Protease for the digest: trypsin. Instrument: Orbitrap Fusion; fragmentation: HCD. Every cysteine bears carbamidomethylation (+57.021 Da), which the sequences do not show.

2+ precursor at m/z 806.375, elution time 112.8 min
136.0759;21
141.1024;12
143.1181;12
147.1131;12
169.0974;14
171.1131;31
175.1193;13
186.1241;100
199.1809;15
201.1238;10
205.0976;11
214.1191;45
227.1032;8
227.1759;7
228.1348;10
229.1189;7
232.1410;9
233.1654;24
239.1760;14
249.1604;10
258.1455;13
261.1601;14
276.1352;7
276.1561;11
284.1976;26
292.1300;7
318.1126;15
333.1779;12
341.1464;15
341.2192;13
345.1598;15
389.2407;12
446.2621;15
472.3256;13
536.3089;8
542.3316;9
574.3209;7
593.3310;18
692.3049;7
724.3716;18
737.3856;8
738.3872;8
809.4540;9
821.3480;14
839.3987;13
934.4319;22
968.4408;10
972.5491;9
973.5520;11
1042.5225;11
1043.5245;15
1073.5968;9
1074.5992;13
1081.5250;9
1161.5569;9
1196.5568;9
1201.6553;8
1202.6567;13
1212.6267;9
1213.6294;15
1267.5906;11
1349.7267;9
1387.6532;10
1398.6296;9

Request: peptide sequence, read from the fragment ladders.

The precursor sits at m/z 806.375 with charge 2+, so the neutral mass is 1610.735 Da.

Beginning at water plus a proton (19.018), read the y ions from the C-terminus:
y1 147.1131: +128.0953 = K
y2 276.1561: +129.0430 = E
y3 389.2407: +113.0846 = L/I
y4 536.3089: +147.0682 = F
y5 593.3310: +57.0221 = G
y6 724.3716: +131.0406 = M
y7 839.3987: +115.0271 = D
y8 968.4408: +129.0421 = E
y9 1081.5250: +113.0842 = L/I
y10 1196.5568: +115.0318 = D
y11 1267.5906: +71.0338 = A
y12 1398.6296: +131.0390 = M
Difference between MH+ and the last y ion: 213.11 = a gap that could be G + R, or N + V

Starting from a proton (1.007), the b series reads from the N-terminus:
b2 214.1191: +213.1118 = a gap that could be G + R, or N + V
b3 345.1598: +131.0407 = M

Result: (213.1118 Da)MADLEDMGFLEK, incomplete where a mass is shown. L stands for leucine or isoleucine, which have the same mass.

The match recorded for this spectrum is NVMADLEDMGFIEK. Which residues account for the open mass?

213.1118 Da is NV, whose residues add up to 213.111.
The whole peptide comes to 1610.732 Da, against 1610.735 measured.

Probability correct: 0.99
Fragment matches:
  147.1131 y1+
  276.1561 y2+
  389.2407 y3+
  536.3089 y4+
  593.3310 y5+
  724.3716 y6+
  839.3987 y7+
  968.4408 y8+
  1081.5250 y9+
  1196.5568 y10+
  1267.5906 y11+
  1398.6296 y12+
  214.1191 b2+
  345.1598 b3+
  258.1455 y2-H2O+
  186.1241 a2+
  318.1126 int MAD
Probable co-eluting peptide: VAIIGLGTFYQLGEK (2+), giving b2+ 171.1131, b3+ 284.1976, y3+ 333.1779, y4+ 446.2621, y5+ 574.3209, y6+ 737.3856, y9+ 1042.5225, y11+ 1212.6267